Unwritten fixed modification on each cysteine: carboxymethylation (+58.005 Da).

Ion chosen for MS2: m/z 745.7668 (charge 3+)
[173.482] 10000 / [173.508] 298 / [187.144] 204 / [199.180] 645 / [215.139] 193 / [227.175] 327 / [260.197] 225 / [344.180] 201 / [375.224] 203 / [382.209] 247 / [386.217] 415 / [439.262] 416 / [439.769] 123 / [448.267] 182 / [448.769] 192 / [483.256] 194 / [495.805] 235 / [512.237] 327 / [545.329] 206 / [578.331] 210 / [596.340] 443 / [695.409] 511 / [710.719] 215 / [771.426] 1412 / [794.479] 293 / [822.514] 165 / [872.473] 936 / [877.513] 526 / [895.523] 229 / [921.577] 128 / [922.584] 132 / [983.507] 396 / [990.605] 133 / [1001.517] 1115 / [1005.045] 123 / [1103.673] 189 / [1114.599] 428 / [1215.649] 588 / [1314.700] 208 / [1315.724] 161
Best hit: LLPVGQTIVVTIETPEGIDIK - near certain
Chemical formula: C102H175N23O32
Theoretical neutral mass: 2234.2774 Da
Precursor mass error: +0.5 ppm
Intensity explained: 38%
Neutral mass: 2234.279 Da
Order not shown by the fragments: P3-I8, P15-E16, G17-I18, I20-K21
Peak identities:
260.20 y2
375.22 y3
545.33 y5
771.43 y7
386.22 y7^2+
872.47 y8
1001.52 y9
1114.60 y10
1215.65 y11
227.18 b2
822.51 b8
921.58 b9
983.51 y9-H2O
1103.67 b11-H2O
199.18 a2
344.18 internal TIE
382.21 internal PVGQ
483.26 internal PVGQT
512.24 internal PEGID
596.34 internal PVGQTI
922.58 b9 isotope

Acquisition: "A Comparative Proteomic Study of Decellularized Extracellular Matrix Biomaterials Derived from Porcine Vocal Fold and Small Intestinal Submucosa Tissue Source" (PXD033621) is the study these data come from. Sample: Sus scrofa. Conditions of this sample: material: vocal fold; treatment: native (not decellularized). The proteins underwent trypsin digestion. Instrument | Orbitrap Fusion.